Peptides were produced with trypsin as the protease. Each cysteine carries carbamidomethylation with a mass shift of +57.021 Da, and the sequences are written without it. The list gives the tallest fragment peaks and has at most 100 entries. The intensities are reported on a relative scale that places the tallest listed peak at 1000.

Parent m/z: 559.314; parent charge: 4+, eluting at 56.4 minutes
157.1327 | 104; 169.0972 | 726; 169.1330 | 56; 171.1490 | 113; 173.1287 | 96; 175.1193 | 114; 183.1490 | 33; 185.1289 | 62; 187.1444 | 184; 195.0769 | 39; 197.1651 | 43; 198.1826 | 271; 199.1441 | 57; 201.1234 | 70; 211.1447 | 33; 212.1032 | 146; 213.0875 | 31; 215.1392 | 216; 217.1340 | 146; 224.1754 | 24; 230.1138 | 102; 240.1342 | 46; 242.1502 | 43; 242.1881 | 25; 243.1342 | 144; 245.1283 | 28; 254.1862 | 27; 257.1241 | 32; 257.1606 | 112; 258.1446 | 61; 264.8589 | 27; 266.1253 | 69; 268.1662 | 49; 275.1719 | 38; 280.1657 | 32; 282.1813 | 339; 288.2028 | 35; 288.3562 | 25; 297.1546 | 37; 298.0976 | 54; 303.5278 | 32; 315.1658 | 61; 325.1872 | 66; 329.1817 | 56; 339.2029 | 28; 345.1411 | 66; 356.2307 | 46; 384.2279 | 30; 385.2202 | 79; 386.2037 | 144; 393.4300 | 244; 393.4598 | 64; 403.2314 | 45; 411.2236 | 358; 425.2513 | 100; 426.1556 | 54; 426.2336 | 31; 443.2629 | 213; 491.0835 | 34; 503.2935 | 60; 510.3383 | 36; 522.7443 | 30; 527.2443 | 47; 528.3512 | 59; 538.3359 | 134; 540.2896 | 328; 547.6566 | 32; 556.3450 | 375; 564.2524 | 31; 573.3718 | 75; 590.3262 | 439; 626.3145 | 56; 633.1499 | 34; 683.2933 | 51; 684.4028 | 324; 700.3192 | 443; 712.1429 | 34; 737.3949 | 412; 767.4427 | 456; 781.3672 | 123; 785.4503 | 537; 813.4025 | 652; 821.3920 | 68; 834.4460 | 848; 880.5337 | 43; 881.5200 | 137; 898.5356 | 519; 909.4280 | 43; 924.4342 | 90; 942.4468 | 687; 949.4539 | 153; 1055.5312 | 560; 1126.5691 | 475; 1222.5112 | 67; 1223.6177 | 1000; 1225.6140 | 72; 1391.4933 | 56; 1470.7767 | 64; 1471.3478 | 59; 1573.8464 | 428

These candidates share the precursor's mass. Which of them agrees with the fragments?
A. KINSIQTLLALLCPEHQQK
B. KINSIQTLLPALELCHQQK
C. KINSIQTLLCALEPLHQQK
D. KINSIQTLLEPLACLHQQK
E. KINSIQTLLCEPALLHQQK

Select B (KINSIQTLLPALELCHQQK).

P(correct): 0.99
Peaks accounted for:
- 275.1719: y2
- 403.2314: y3
- 540.2896: y4
- 700.3192: y5
- 813.4025: y6
- 942.4468: y7
- 1055.5312: y8
- 1126.5691: y9
- 1223.6177: y10
- 242.1881: b2
- 356.2307: b3
- 443.2629: b4
- 556.3450: b5
- 684.4028: b6
- 785.4503: b7
- 898.5356: b8
- 257.1606: y2-H2O
- 258.1446: y2-NH3
- 385.2202: y3-H2O
- 386.2037: y3-NH3
- 683.2933: y5-NH3
- 924.4342: y7-H2O
- 224.1754: b2-H2O
- 339.2029: b3-NH3
- 425.2513: b4-H2O
- 426.2336: b4-NH3
- 538.3359: b5-H2O
- 767.4427: b7-H2O
- 384.2279: b7-H2O++
- 880.5337: b8-H2O
- 881.5200: b8-NH3
- 528.3512: a5
- 157.1327: internal AL-CO
- 169.0972: internal PA
- 173.1287: internal SI-CO
- 183.1490: internal LP-CO
- 185.1289: internal AL
- 187.1444: internal TL-CO
- 201.1234: internal SI
- 211.1447: internal LP
- 212.1032: internal QT-H2O
- 215.1392: internal TL
- 230.1138: internal QT
- 242.1502: internal IQ
- 243.1342: internal LE
- 257.1241: internal QQ
- 266.1253: internal HQ
- 282.1813: internal LPA
- 297.1546: internal INS-H2O
- 298.0976: internal CH
- 315.1658: internal INS
- 329.1817: internal SIQ
- 411.2236: internal PALE
- 426.1556: internal CHQ